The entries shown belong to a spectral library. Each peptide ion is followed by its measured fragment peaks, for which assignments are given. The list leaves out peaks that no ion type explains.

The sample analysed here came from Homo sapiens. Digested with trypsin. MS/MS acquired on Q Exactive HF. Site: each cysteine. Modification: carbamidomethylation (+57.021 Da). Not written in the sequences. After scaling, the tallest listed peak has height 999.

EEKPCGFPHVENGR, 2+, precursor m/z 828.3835
```
120.081 114 [immonium F]
175.119 52 [y1]
231.098 26 [a2]
259.091 34 [b2]
329.155 24 [y3-NH3]
346.183 101 [y3]
387.184 33 [b3]
462.179 80 [internal-PCGF]
475.224 117 [y4]
574.292 43 [y5]
635.291 289 [y11(2+)]
699.340 217 [y12(2+)]
763.865 119 [y13(2+)]
808.402 570 [y7]
819.377 352 [parent-H2O(2+)]
830.351 51 [b7-H2O]
848.361 84 [b7]
955.467 79 [y8]
1012.495 161 [y9]
1172.517 88 [y10]
1269.579 999 [y11]
1310.587 34 [b11]
```
How sure: near certain, 99%

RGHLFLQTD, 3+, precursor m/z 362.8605
```
84.045 276 [immonium Q-NH3]
86.097 999 [immonium L/I]
88.039 161 [immonium D]
101.071 140 [immonium Q]
110.072 179 [immonium H]
112.087 30 [immonium R-NH3]
120.081 546 [immonium F]
134.045 284 [y1]
217.081 32 [y2-H2O]
235.091 33 [y2]
306.173 193 [b5(2+)]
351.189 196 [b3]
436.278 40 [a4]
464.273 229 [b4]
583.343 36 [a5]
611.340 327 [b5]
724.424 95 [b6]
```
How sure: near certain, 99%

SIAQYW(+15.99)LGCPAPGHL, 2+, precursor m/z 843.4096
```
133.043 81 [immonium C(cam)]
136.075 341 [immonium Y]
159.091 169 [immonium W]
173.128 492 [a2]
201.123 420 [b2]
269.159 154 [y2]
272.159 163 [b3]
292.138 51 [internal-PGH]
363.166 85 [internal-AQY]
382.210 44 [b4-H2O]
400.224 64 [b4]
405.223 40 [y4-H2O]
423.234 999 [y4]
494.273 36 [y5]
545.270 43 [b5-H2O]
563.281 47 [b5]
591.325 551 [y6]
808.375 442 [y8]
921.458 335 [y9]
1123.534 338 [y10]
1286.599 346 [y11]
1397.611 39 [y12-NH3]
1485.673 51 [y13]
```
How sure: very likely, 90%

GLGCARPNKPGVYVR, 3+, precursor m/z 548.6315
```
133.043 18 [immonium C(cam)]
143.118 999 [a2]
155.081 22 [internal-PG]
171.113 237 [b2]
175.118 80 [y1]
218.059 15 [internal-GC]
228.134 23 [b3]
254.150 17 [internal-PGV]
340.196 25 [internal-PNK]
345.700 111 [y6(2+)]
437.252 96 [y3]
445.196 55 [internal-GCAR]
496.302 26 [internal-RPNK]
536.318 51 [y4]
593.342 270 [y5]
615.302 28 [b6]
628.862 59 [y11(2+)]
690.393 527 [y6]
708.876 59 [y12(2+)]
728.873 61 [y13-NH3(2+)]
729.374 67 [y13-NH3(2+) M+1]
737.390 507 [y13(2+)]
826.397 64 [b8]
954.492 178 [b9]
1029.580 57 [y9]
```
How sure: near certain, 99%